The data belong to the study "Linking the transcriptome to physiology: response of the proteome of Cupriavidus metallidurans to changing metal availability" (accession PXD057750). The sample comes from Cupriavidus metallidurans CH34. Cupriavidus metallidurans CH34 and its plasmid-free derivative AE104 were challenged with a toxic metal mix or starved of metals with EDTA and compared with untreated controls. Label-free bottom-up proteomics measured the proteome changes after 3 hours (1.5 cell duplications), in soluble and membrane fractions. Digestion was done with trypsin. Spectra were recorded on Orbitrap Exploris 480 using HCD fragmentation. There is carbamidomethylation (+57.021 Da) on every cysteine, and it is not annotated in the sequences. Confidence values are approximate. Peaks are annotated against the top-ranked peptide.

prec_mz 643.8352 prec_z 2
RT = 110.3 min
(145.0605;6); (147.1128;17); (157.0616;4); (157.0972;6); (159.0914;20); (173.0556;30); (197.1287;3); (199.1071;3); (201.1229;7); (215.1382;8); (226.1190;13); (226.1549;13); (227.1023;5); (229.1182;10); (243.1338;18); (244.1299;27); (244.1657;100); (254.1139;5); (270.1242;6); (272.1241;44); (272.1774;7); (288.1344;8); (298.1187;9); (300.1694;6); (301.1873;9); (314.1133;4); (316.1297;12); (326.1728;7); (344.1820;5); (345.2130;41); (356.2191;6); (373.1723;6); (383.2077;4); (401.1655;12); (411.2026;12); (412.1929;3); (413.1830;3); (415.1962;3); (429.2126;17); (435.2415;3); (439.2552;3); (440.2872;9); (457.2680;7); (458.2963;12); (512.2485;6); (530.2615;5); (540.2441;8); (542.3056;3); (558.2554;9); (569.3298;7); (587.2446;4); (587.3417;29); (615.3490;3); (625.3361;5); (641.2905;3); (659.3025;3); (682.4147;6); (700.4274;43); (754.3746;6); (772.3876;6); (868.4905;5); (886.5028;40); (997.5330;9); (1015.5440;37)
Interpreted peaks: 147.11 (y1 +K), 244.17 (y2 +P), 345.21 (y3 +T), 458.30 (y4 +L), 587.34 (y5 +E), 700.43 (y6 +L), 886.50 (y7 +W), 1015.54 (y8 +E), 173.06 (b2 +DG), 272.12 (b3 +V), 401.17 (b4 +E), 587.24 (b5 +W), 226.15 (y2-H2O), 440.29 (y4-H2O), 569.33 (y5-H2O), 682.41 (y6-H2O), 868.49 (y7-H2O), 435.24 (y7-NH3 2+), 997.53 (y8-H2O), 254.11 (b3-H2O), 145.06 (a2), 244.13 (a3), 373.17 (a4), 157.10 (int. GV), 197.13 (int. LT-H2O), 199.11 (int. TP), 201.12 (int. VE-CO), 215.14 (int. LT), 229.12 (int. VE), 243.13 (int. LE), 272.18 (int. WL-CO), 288.13 (int. EW-CO), 298.12 (int. EW-H2O), 300.17 (int. WL), 316.13 (int. EW), 326.17 (int. ELT-H2O), 344.18 (int. ELT), 356.22 (int. LEL), 411.20 (int. EWL-H2O), 415.20 (int. VEW), 429.21 (int. EWL), 457.27 (int. LELT), 558.26 (int. EWLE), 159.09 (imm(W))
Best hit: DGVEWLELTPK, 0.99
Modified residues: none
Theoretical neutral mass: 1285.6554 Da
Cleavages seen: 9 of 10
Protein: Outer-membrane lipoprotein carrier protein (lolA, Q1LQK4)
Location: 142-152
Taxon: Cupriavidus metallidurans